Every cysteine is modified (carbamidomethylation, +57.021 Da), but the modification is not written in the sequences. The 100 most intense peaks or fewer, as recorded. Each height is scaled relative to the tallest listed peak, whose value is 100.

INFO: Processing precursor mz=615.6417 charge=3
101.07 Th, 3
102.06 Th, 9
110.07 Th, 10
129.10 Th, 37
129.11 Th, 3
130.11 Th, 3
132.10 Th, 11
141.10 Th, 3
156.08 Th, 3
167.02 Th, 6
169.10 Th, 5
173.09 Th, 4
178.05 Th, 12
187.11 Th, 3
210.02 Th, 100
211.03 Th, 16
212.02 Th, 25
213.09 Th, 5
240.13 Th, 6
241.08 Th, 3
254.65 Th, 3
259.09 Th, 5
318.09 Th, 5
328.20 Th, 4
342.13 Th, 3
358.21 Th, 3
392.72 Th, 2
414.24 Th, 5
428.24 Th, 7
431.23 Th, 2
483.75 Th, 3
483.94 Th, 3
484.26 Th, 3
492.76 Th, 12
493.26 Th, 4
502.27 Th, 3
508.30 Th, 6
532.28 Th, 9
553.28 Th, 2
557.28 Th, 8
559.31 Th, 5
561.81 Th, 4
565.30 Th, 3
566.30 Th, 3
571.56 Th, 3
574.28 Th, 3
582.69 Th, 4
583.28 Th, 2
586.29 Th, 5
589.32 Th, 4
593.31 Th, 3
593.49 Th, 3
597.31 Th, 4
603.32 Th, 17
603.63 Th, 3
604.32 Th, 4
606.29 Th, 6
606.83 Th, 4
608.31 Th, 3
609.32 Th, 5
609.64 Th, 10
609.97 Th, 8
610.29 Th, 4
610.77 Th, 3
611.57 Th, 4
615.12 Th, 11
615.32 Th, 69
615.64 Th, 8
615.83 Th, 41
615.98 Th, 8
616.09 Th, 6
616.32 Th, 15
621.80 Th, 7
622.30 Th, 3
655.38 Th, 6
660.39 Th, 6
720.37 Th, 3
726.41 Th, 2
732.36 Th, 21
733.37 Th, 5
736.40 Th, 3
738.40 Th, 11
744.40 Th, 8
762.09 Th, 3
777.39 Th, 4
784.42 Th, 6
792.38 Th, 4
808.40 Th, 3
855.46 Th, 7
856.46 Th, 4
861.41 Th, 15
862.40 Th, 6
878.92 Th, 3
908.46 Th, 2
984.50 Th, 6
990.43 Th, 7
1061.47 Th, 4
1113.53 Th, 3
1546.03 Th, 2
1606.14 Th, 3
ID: KRQLEEAEEEASRAQA
Confidence: 0.50
Close rivals: KRQLEEAEEEATRANA (0.40)
More than one peptide fits the precursor and some of the fragments.
Observed mass: 1843.903 Da
Fragment assignments, assuming the first: 532.28 is y5, 603.32 is y6, 732.36 is y7, 861.41 is y8, 990.43 is y9, 1061.47 is y10, 655.38 is b5, 328.20 is b5²⁺, 784.42 is b6, 392.72 is b6²⁺, 855.46 is b7, 428.24 is b7²⁺, 984.50 is b8, 492.76 is b8²⁺, 1113.53 is b9, 557.28 is b9²⁺, 621.80 is b10²⁺, 586.29 is y6-NH3, 483.75 is b8-H2O²⁺, 609.64 is p-H2O³⁺, 101.07 is Q immonium, 102.06 is E immonium, 493.26 is b8²⁺ M+1, 604.32 is y6 M+1, 609.97 is p-H2O³⁺ M+1, 622.30 is b10²⁺ M+1, 733.37 is y7 M+1, 856.46 is b7 M+1, 862.40 is y8 M+1

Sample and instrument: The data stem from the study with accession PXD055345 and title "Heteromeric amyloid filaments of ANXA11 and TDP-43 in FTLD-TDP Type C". The sample was taken from Homo sapiens. Proteolytic enzyme: chymotrypsin. Precursors were fragmented using HCD; instrument: Q Exactive Plus.